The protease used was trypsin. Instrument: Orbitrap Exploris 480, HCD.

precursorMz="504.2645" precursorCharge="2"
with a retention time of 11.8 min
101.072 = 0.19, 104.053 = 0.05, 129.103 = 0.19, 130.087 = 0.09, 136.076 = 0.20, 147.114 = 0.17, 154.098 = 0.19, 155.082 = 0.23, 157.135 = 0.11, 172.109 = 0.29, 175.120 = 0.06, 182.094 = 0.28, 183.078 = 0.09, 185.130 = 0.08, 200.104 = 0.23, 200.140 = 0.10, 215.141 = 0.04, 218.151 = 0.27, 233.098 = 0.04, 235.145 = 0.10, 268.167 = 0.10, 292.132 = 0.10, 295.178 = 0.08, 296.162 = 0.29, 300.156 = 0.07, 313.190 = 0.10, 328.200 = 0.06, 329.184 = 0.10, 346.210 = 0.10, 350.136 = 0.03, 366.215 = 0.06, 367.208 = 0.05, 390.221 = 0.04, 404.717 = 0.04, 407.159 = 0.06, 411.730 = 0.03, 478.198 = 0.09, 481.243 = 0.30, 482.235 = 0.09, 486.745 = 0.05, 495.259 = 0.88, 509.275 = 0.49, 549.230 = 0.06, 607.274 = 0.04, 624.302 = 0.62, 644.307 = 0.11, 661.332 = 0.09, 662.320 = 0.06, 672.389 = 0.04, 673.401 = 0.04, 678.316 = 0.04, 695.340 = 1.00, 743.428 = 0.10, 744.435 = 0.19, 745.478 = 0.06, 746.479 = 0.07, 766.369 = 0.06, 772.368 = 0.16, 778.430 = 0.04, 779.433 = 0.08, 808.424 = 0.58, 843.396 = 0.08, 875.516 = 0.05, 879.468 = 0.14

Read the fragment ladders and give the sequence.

Precursor neutral mass is 1006.514 Da (m/z 504.2645, charge state 2+).

y ladder (C-terminus first), start = water + proton (19.018):
y1 147.114: +128.096 = K
y2 218.151: +71.037 = A
y3 346.210: +128.059 = Q
y4 509.275: +163.065 = Y
y5 624.302: +115.027 = D
y6 695.340: +71.038 = A
y7 808.424: +113.084 = L/I
y8 879.468: +71.044 = A
Gap between the last y ion and the whole peptide (MH+): 128.05 = Q

b ladder from the N-terminus, baseline proton = 1.007:
b2 200.104: +199.097 = a gap that fits A + Q (order open)
b3 313.190: +113.086 = L/I
b? 662.320: +349.130 = a gap that fits W + Y (order open)
Last b ion to whole peptide (MH+, less water): 327.19 = residues not identified by this step

The peptide assignment is QALADYQAK, for which the calculated mass is 1006.508 Da. These steps cannot tell L from I.

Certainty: 99%
What each peak is: y1 147.114 | y2 218.151 | y3 346.210 | y4 509.275 | y5 624.302 | y6 695.340 | y7 808.424 | y7^2 404.717 | y8 879.468 | b2 200.104 | b3 313.190 | b6 662.320 | y1-18 129.103 | y1-17 130.087 | y2-18 200.140 | y3-18 328.200 | y3-17 329.184 | y5-17 607.274 | y6-17 678.316 | b2-18 182.094 | b2-17 183.078 | b3-18 295.178 | b3-17 296.162 | b4-18 366.215 | b5-18 481.243 | b6-18 644.307 | b7-18 772.368 | a1 101.072 | a2 172.109 | p-18^2 495.259 | internal AL-28 157.135 | internal AL 185.130 | internal YQ 292.132 | internal LAD 300.156 | internal ADY 350.136 | internal DYQ 407.159 | internal ADYQ 478.198 | Imm-Y 136.076